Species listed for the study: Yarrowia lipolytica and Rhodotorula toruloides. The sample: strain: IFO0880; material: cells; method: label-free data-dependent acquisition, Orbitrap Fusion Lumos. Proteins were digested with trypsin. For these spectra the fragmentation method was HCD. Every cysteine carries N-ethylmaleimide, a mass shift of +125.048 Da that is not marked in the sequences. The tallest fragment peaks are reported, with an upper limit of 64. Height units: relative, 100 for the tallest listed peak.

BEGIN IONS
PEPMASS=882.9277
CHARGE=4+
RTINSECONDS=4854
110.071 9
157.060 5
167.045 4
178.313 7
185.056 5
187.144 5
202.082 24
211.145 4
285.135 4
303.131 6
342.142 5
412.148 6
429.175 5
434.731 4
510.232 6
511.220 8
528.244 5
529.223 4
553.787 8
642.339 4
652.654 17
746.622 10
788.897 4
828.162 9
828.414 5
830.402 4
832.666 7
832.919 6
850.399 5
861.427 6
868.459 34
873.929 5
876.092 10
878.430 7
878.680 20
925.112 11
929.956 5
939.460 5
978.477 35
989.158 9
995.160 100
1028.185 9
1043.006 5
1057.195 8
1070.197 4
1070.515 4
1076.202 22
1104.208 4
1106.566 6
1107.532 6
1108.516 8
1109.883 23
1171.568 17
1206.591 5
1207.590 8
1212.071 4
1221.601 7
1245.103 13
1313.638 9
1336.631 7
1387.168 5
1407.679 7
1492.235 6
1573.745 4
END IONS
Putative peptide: SNTGSVPLFHFSAVEPHSNLWDTHPTFTQFK - near certain
Elemental formula: C163H230N42O47
Error: -2.3 ppm
Bond coverage: 17 of 30
Identified fragments: 110.071 = H immonium, 185.056 = b2-NH3, 202.082 = b2, 211.145 = internal PL, 285.135 = internal FH, 303.131 = b3, 342.142 = b4-H2O, 429.175 = b5-H2O, 434.731 = y7++, 528.244 = b6-H2O, 529.223 = b6-NH3, 553.787 = y9++, 642.339 = internal PLFHF, 652.654 = y16+++, 830.402 = y21+++, 832.666 = y29++++, 832.919 = y29++++ iso1, 861.427 = y14++, 868.459 = y7, 876.092 = y22+++, 878.430 = p-H2O++++, 878.680 = p-NH3++++, 925.112 = y23+++, 929.956 = y15++, 978.477 = y16++, 995.160 = y25+++, 1028.185 = y26+++, 1043.006 = y17++, 1057.195 = y27+++, 1076.202 = y28+++, 1106.566 = y9, 1109.883 = y29+++, 1171.568 = y20++, 1212.071 = b22++, 1221.601 = y10, 1245.103 = y21++, 1313.638 = y22++, 1387.168 = y23++, 1407.679 = y11, 1492.235 = y25++